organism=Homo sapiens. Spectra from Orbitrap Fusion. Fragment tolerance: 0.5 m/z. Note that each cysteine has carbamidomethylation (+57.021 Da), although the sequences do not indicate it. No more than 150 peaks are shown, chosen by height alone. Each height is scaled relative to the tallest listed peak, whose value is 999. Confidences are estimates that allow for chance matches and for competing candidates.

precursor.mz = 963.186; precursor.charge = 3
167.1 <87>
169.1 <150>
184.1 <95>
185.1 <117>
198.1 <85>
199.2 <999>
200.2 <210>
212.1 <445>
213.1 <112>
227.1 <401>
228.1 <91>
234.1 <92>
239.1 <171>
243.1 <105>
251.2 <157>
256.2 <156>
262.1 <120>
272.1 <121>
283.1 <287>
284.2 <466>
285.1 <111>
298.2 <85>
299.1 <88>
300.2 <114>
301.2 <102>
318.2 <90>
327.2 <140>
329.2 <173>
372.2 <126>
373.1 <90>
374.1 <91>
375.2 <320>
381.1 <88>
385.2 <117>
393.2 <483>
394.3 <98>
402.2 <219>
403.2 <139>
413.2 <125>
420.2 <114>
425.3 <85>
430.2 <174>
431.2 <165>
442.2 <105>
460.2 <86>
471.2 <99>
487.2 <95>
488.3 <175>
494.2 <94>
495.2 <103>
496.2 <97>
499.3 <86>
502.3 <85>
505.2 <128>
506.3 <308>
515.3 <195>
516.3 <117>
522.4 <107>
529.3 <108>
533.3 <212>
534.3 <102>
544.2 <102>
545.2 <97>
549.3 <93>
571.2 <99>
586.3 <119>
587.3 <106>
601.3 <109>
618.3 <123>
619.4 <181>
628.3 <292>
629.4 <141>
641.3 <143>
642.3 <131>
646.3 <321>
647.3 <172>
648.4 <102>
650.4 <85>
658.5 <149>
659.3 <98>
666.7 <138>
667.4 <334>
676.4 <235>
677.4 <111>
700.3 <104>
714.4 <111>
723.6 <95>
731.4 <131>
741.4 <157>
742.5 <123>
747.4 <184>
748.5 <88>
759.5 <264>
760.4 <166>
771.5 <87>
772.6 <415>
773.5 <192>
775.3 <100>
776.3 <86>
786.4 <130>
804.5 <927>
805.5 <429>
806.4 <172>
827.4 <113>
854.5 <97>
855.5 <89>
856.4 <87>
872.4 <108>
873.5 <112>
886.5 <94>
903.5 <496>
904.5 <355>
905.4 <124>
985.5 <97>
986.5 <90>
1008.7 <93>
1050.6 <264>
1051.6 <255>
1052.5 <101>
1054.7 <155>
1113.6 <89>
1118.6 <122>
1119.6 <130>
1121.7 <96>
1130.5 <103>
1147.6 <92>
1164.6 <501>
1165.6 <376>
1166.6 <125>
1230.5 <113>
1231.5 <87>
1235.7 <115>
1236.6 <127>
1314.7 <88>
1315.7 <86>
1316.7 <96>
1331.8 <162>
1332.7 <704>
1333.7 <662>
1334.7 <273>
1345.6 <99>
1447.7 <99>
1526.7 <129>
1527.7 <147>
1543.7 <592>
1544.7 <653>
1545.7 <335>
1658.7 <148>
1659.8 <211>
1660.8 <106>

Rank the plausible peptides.
IIGFGSALLEEVDPNPANFVGAGIIHTK[Label:13C(6)15N(2)] [near certain]

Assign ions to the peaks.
{"199.2": "a2", "227.1": "b2", "239.1": "y2-NH3", "256.2": "y2", "284.2": "b3", "375.2": "y3-H2O", "393.2": "y3", "394.3": "y3 13C", "413.2": "b4-H2O", "488.3": "b5", "506.3": "y4", "618.3": "a7 or y12(2+)", "619.4": "y5", "628.3": "b7-H2O", "629.4": "b7-H2O 13C", "646.3": "b7", "647.3": "b7 13C", "676.4": "y6", "677.4": "y6 13C", "741.4": "b8-H2O", "747.4": "y7", "748.5": "y7 13C", "759.5": "b8", "760.4": "b8 13C", "772.6": "y15(2+)", "786.4": "y8-H2O", "804.5": "y8", "805.5": "y8 13C", "854.5": "b9-H2O", "872.4": "b9", "886.5": "y9-NH3", "903.5": "y9", "904.5": "y9 13C", "1008.7": "y19(2+)", "1050.6": "y10", "1121.7": "y21(2+)", "1130.5": "b11", "1147.6": "y11-NH3", "1164.6": "y11", "1165.6": "y11 13C", "1235.7": "y12", "1314.7": "y13-H2O", "1316.7": "b26(2+) or a13", "1332.7": "y13", "1333.7": "y13 13C", "1543.7": "y15", "1544.7": "y15 13C", "1658.7": "y16"}

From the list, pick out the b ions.
b2, b3, b5, b7, b8, b9 and b11.

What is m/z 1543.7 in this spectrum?
At m/z 1543.7 the ion is y15, which denotes the last 15 residues (PNPANFVGAGIIHTK), charge 1+.

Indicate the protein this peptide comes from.
AP-2 complex subunit alpha-2 (AP2A2, O94973), residues 870 to 897.

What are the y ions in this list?
y2, y3, y4, y5, y6, y7, y8, y9, y10, y11, y12, y13, y15, y16, y19 and y21.